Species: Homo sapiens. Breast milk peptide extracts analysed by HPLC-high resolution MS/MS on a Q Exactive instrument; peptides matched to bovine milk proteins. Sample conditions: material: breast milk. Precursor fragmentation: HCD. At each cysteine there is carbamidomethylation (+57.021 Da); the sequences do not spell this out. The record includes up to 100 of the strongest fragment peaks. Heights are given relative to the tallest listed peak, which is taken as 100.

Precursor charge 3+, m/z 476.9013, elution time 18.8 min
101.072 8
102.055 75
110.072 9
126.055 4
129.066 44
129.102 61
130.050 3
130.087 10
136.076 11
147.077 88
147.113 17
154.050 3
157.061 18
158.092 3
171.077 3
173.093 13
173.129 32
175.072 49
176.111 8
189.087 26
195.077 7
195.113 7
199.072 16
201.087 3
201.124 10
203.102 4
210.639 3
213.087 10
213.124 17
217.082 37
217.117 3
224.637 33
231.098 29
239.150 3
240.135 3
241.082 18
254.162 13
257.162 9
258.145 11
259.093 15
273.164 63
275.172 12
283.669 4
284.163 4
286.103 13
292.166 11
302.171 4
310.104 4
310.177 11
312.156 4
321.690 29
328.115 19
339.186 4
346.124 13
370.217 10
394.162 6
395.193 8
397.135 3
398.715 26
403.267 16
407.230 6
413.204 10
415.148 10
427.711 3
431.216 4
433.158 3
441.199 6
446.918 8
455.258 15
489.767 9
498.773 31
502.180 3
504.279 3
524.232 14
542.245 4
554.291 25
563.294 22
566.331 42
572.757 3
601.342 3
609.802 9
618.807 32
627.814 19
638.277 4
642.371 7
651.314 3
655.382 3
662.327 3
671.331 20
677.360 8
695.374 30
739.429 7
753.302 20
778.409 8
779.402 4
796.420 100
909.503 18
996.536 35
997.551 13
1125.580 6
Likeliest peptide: SSEESITEYKQK (prob. 99%)
Elemental formula: C60H97N15O25 | Theoretical neutral mass: 1427.6780 Da | Precursor mass error: +2.8 ppm | Explained intensity: 72% | Bond coverage: 11 of 11 | Protein match: Beta-casein (CSN2, P05814) | Residues: 24-35 | Neutral mass: 1427.682 Da | Order not shown by the fragments: none
Annotation: 101.072 Imm-Q, 102.055 Imm-E, 129.102 y1-H2O, 130.087 y1-NH3, 136.076 Imm-Y, 147.077 a2, 147.113 y1, 157.061 b2-H2O, 173.129 int. SI-CO, 175.072 b2, 189.087 int. SE-CO, 199.072 int. SE-H2O, 201.124 int. SI, 203.102 int. TE-CO, 213.087 int. TE-H2O, 217.082 int. SE, 231.098 int. TE, 241.082 int. EE-H2O, 257.162 y2-H2O, 258.145 y2-NH3, 259.093 int. EE, 275.172 y2, 283.669 y4++, 284.163 int. SIT-H2O, 286.103 b3-H2O, 292.166 int. YK, 302.171 int. SIT, 328.115 int. SEE-H2O, 339.186 y5-H2O++, 346.124 int. SEE, 394.162 int. TEY, 398.715 y6++, 403.267 y3, 415.148 b4-H2O, 431.216 int. ESIT, 433.158 b4, 455.258 y7++, 489.767 y8-H2O++, 498.773 y8++, 502.180 b5-H2O, 554.291 y9-H2O++, 563.294 y9++, 566.331 y4, 618.807 y10-H2O++, 627.814 y10++, 662.327 y11-H2O++, 671.331 y11++, 677.360 y5-H2O, 695.374 y5, 778.409 y6-H2O, 779.402 y6-NH3, 796.420 y6, 909.503 y7, 996.536 y8, 1125.580 y9